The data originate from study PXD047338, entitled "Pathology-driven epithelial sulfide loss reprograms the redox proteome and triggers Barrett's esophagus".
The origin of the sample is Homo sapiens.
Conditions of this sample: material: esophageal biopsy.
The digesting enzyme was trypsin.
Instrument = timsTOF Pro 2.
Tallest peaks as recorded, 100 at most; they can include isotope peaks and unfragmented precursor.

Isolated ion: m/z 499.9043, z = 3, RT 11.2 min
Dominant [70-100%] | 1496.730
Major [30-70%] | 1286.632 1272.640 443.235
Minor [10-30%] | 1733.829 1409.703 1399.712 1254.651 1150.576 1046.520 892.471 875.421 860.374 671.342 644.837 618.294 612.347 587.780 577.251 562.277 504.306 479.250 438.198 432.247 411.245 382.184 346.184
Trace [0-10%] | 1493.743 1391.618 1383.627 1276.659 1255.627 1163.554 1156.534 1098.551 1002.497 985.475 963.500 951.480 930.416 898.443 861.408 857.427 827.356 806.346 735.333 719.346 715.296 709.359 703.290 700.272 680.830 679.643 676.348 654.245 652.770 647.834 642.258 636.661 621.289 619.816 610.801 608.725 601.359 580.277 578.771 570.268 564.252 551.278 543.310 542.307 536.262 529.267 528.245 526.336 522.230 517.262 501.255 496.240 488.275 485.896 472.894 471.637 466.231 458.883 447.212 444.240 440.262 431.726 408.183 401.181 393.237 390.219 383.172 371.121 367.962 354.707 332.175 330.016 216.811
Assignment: M(ox)LDHEGKEVPGNR (fairly confident, 90%)
Share of listed intensity explained: 12%; Backbone bonds with an ion: 5 of 12
Fragment annotation:
346.184	y3
443.235	y4
444.240	y4 isotope
528.245	b9²⁺
542.307	y5
543.310	y5 isotope
642.258	b5
671.342	y6
827.356	b7